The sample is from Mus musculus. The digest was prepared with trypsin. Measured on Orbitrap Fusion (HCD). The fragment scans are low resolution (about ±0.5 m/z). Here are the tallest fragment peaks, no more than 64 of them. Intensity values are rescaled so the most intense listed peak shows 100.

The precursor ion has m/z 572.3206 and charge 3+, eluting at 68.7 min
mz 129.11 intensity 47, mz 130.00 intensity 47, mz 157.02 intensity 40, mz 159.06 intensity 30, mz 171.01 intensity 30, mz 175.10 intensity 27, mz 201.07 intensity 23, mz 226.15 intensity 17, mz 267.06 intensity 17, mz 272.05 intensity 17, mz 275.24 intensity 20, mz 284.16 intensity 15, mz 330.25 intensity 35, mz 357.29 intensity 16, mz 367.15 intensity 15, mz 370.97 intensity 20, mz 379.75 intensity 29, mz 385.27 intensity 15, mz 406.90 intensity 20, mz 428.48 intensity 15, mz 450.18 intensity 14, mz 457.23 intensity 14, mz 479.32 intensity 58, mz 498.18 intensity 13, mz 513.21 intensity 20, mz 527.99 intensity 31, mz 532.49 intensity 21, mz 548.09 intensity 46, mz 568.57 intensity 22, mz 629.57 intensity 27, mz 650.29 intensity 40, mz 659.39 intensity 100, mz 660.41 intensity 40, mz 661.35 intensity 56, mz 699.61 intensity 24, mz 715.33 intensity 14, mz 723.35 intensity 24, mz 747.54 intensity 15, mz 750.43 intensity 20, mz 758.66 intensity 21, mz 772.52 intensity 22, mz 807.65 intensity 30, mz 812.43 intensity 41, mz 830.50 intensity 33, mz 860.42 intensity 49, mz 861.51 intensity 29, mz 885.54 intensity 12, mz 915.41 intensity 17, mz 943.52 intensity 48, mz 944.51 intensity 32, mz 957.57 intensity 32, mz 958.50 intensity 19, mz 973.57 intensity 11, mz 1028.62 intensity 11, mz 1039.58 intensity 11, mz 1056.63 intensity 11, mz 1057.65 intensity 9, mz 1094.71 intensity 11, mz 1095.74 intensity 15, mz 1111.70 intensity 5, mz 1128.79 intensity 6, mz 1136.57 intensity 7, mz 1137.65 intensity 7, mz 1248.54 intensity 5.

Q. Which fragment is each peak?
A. y1-H2O 157.02 | b3 2+ 159.06 | y1 175.10 | b8 2+ 379.75 | b9 2+ 428.48 | y4 450.18 | y9 2+ 479.32 | y10 2+ 527.99 | b6 548.09 | y6 650.29 | b7 661.35 | y8 860.42 | y8 13C 861.51 | y9 957.57 | y9 13C 958.50 | b13-NH3 1248.54

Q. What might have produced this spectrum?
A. KTSSGSLPPPLSLFGAR
Match confidence: 0.99
Alternative assignments: none

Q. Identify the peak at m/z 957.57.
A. The ion at m/z 957.57 is y9, corresponding to the last 9 residues (PPLSLFGAR), charge 1+.

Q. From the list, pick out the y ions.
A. y1, y4, y6, y8, y9 and y10.

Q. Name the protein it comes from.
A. Potassium/sodium hyperpolarization-activated cyclic nucleotide-gated channel 4 (Hcn4, O70507), residues 1152 to 1168.

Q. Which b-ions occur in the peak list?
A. b3, b6, b7, b8 and b9.